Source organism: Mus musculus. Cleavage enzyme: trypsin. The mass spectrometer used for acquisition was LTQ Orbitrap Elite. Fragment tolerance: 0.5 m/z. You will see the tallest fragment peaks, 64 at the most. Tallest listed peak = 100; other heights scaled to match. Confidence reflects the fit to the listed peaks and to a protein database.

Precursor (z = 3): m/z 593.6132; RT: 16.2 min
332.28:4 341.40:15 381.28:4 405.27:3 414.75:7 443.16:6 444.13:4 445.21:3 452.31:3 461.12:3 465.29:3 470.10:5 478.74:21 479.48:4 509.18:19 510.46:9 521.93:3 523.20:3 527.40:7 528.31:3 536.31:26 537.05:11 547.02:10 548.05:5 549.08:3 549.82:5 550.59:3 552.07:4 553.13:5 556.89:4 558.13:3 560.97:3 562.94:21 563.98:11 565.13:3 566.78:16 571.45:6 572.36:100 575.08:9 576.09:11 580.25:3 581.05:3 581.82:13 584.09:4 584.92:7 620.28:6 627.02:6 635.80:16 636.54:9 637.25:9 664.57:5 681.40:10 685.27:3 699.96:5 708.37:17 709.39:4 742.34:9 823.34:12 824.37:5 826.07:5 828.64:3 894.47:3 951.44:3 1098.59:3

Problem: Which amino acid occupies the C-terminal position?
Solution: Lysine [K].

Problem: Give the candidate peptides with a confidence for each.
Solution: KRHSGDFGADAQGAM[Oxidation]SK
Certainty: firm

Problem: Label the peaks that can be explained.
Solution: y3 = 381.28; y4 = 452.31; y6 = 637.25; y7 = 708.37; y8 = 823.34; y9 = 894.47; y10 = 951.44; y11 = 1098.59; y11^2 = 549.82; y16^2 = 826.07; b6 = 681.40; b6^2 = 341.40; b9^2 = 478.74; b10^2 = 536.31; b14^2 = 699.96; y6-NH3 = 620.28; b11-H2O^2 = 562.94; y5 or b4 = 509.18; y13^2 or b12^2 = 635.80; y7 13C = 709.39; y8 13C = 824.37

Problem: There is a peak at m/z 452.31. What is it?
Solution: Identity of m/z 452.31: y4 - the last 4 residues (AMSK), charge 1+.

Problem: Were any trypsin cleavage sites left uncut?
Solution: Number missed: 2, directly after K1 and R2.